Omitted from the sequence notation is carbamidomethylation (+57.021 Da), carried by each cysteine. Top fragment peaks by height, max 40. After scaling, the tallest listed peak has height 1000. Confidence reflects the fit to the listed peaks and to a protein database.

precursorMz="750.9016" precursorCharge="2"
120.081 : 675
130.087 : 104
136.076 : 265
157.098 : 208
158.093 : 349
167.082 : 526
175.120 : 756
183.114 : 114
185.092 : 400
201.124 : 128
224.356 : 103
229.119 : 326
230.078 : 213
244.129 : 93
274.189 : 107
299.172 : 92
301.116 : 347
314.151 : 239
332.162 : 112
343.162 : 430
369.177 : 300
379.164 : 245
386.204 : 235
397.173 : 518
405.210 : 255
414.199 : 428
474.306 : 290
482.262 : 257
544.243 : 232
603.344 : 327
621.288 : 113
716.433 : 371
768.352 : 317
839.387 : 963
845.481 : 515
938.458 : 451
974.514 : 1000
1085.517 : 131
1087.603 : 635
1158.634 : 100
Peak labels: 974.51: y8+; 175.12: y1+; 1087.60: y9+; 397.17: b4-NH3+; 845.48: y7+; 343.16: b3+; 414.20: b4+; 716.43: y6+; 158.09: y1-NH3+; 301.12: int DNA; 603.34: y5+; 229.12: b2+; 474.31: y4+; 386.20: a4+; 230.08: int DN; 201.12: a2+; 274.19: y2+; 1158.63: y10+; 299.17: int NAL
Peptide call: LDNALEELETVVR (99%)
Modifications: none; Intensity explained: 54%; Bonds covered: 10 of 12; Protein's organism: Sordaria macrospora; Order taken from the database: L1-D2, T10-V11

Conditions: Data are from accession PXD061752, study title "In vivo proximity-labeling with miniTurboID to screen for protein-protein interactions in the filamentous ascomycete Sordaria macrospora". Taxonomy: Sordaria macrospora. Proximity labeling (BioID) with a smaller miniTurboID biotin ligase was tested in the filamentous fungus Sordaria macrospora, using the STRIPAK interactor SCI1 as bait. Strains expressing SCI1-TurboID, SCI1-miniTurboID (complementing a sci1 deletion) or free TurboID (control) were grown in three biological replicates, and biotinylated proteins were enriched and identified by label-free LC-MS. Recorded for this sample: material: mycelium, biotin affinity-enriched proteins; medium: Biomalt maize medium. Proteins were subjected to digestion with trypsin. The data come from Q Exactive HF. The software merged each recognised isotope cluster into one peak at charge 1.